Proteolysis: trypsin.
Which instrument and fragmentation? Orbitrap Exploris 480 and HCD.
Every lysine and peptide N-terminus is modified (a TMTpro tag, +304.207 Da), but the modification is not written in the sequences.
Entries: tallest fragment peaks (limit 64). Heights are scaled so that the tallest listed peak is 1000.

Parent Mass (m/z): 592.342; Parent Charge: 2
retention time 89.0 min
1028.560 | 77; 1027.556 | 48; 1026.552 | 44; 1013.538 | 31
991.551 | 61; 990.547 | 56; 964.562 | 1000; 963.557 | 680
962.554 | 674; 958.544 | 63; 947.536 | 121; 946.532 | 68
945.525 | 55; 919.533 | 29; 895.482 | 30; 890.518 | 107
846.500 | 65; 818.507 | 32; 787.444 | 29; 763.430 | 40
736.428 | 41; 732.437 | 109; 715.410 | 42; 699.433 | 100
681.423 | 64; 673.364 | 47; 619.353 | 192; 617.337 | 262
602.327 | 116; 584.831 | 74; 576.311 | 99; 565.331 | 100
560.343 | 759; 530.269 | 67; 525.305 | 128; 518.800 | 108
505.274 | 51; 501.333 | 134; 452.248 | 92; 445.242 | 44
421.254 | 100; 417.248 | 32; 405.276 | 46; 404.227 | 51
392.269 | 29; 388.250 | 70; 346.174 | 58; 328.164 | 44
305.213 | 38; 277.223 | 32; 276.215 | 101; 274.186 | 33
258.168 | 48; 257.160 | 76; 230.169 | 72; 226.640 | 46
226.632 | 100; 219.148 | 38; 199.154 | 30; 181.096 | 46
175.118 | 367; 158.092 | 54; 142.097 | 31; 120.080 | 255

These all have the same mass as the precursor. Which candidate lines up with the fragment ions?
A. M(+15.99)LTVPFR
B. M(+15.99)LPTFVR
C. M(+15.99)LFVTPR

Answer: B

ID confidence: 0.99
Fragment assignments:
* 120.080 = immonium F
* 158.092 = y(1)-NH3
* 175.118 = y(1)
* 257.160 = y(2)-NH3
* 274.186 = y(2)
* 305.213 = tag ion
* 328.164 = int PTF-H2O
* 346.174 = int PTF
* 404.227 = y(3)-NH3
* 421.254 = y(3)
* 445.242 = int PTFV
* 452.248 = b(1)
* 501.333 = b(2)-CH4SO
* 505.274 = y(4)-NH3
* 560.343 = precursor-CH4SO++
* 565.331 = b(2)
* 602.327 = y(5)-NH3
* 619.353 = y(5)
* 699.433 = b(4)-CH4SO
* 715.410 = y(6)-NH3
* 732.437 = y(6)
* 763.430 = b(4)
* 846.500 = b(5)-CH4SO
* 991.551 = b(6)-H2O